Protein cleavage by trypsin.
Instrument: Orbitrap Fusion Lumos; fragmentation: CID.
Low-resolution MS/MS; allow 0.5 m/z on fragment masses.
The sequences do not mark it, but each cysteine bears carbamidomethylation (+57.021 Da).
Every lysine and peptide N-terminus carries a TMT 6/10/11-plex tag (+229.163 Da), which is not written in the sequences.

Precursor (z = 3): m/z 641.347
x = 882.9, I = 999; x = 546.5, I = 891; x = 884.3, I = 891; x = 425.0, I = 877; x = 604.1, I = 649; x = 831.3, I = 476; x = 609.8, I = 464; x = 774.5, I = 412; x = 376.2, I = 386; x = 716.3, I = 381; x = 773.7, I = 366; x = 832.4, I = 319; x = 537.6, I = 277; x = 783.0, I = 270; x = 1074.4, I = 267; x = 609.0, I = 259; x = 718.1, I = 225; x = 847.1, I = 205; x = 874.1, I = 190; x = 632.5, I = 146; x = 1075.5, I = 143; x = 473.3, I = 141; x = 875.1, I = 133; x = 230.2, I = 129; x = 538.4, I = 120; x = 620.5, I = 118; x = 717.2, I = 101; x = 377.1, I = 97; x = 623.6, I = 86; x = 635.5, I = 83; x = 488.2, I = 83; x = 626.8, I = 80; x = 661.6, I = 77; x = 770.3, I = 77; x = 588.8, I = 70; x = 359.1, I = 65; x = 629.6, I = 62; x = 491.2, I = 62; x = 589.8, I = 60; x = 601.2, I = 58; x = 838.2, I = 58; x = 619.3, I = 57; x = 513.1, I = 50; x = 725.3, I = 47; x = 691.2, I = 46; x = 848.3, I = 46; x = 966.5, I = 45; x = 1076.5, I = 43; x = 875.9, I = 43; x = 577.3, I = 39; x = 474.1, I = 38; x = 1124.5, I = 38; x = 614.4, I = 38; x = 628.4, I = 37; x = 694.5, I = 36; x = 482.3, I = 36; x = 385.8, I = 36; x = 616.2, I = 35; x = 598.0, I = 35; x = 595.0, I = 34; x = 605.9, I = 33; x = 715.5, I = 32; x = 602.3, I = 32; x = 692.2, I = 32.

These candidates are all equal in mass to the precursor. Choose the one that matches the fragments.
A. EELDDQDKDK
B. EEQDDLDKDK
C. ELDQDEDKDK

A, which is EELDDQDKDK. How many b and y ions match? 16 for A, 14 for B and 12 for C.

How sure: confident
Labelled peaks:
  376.2 y1
  377.1 y1 iso1
  425.0 y3²⁺
  482.3 y4²⁺
  488.2 b2
  491.2 y2
  537.6 b7²⁺ or y5-H2O²⁺
  546.5 y5²⁺
  601.2 b3
  604.1 y6²⁺
  635.5 precursor-H2O³⁺
  661.6 y7²⁺
  716.3 b4 or b8²⁺
  718.1 y8²⁺
  773.7 b9²⁺
  831.3 b5
  832.4 b5 iso1
  1074.4 b7
  1075.5 b7 iso1